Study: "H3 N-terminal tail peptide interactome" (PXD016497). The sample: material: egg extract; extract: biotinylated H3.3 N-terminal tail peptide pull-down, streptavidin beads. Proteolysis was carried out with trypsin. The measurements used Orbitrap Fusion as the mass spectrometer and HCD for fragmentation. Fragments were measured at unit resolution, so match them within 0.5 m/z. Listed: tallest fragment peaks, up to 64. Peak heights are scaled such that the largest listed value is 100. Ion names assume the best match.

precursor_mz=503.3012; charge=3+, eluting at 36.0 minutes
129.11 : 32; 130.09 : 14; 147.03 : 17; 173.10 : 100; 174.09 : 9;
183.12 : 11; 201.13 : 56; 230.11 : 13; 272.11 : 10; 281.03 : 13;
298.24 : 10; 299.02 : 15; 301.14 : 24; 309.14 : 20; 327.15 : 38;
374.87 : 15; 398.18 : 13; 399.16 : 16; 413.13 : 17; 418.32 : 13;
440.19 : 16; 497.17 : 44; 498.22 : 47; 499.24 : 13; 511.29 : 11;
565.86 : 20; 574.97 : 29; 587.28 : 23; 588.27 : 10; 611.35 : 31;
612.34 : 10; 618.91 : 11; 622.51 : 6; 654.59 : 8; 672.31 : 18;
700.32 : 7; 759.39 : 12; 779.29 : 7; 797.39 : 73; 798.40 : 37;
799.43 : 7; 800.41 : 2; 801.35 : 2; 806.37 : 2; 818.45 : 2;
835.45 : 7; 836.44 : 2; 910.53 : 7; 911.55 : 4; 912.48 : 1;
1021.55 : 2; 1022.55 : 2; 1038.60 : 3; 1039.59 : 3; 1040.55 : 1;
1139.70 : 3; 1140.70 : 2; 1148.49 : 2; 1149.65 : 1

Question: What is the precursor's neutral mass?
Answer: Applying (m/z − 1.00728) × 3 yields 1506.882 Da.

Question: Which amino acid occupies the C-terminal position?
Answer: K = lysine.

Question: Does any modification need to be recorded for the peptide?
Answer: No, none to report.

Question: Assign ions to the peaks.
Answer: y1+ +K = 147.03; y3+ +PG = 301.14; y6+ +SAK = 587.28; y7+ +L = 700.32; y8+ +P = 797.39; y8++ = 399.16; y9+ +I = 910.53; y10+ +Q = 1038.60; y11+ +T = 1139.70; y12++ +P = 618.91; y12+++ = 413.13; y13++ +A = 654.59; b2+ +SL = 201.13; b3+ +A = 272.11; y1-H2O+ = 129.11; y10-NH3+ = 1021.55; b2-H2O+ = 183.12; b14-H2O++ = 672.31; a2+ = 173.10; y10-NH3++ or y10-H2O++ = 511.29; precursor-H2O+++ = 497.17; y6+ isotope = 588.27; y8+ isotope = 798.40; y9+ isotope = 911.55; y10-NH3+ isotope = 1022.55; y11+ isotope = 1140.70

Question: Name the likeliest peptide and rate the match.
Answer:
#1 SLAPTQIPLSAKPGK	0.99

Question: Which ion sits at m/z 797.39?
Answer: The peak at m/z 797.39 is y8+: the last 8 residues (PLSAKPGK), charge 1+.

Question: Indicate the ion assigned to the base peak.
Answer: You are looking at a2+ at m/z 173.10, which corresponds to the first 2 residues (SL), charge 1+, minus CO.

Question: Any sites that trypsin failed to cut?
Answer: None.

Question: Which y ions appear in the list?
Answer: y1, y3, y6, y7, y8, y9, y10, y11, y12 and y13.